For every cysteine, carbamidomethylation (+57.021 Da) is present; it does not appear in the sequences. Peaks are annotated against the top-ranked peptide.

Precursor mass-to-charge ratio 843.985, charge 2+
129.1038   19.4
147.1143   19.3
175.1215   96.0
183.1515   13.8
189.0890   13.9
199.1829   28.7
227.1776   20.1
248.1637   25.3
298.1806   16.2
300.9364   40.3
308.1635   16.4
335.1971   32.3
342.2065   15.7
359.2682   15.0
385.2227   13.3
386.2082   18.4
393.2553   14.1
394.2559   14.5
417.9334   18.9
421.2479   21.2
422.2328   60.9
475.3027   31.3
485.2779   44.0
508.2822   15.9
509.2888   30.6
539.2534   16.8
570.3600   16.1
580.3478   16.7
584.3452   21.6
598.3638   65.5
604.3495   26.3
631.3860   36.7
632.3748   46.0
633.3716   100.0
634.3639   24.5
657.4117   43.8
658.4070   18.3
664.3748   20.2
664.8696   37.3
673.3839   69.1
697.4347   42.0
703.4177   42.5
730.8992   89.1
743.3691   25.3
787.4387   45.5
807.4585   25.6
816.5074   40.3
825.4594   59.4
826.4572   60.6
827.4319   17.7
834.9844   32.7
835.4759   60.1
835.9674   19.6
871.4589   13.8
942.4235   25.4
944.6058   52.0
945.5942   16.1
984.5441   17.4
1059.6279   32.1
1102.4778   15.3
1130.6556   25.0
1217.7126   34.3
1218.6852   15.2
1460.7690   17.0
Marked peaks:
y1+ 175.12
y4+ 475.30
y5+ 604.35
y6+ 703.42
y7+ 816.51
y8+ 944.61
y9+ 1059.63
y10+ 1130.66
y11+ 1217.71
y12++ 673.38
y13+ 1460.77
y13++ 730.90
y14++ 787.44
b2+ 227.18
b3+ 342.21
b7+ 743.37
b8+ 871.46
b9+ 984.54
y12-H2O++ 664.37
y12-NH3++ 664.87
a2+ 199.18
p-H2O++ 834.98
p-NH3++ 835.48
Potential peptides:
1. ILDQSADKIVETAKR (confident, 99%)
Modified residues: none; Formula: C72H127N21O25; Intensity explained: 43%; Bond coverage: 12 of 14

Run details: Sample conditions: material: bacterial cells; medium: meat simulation medium; time: exponential growth phase. Enzyme: trypsin. For these measurements the instrument was Q Exactive HF-X and fragmentation was done by HCD.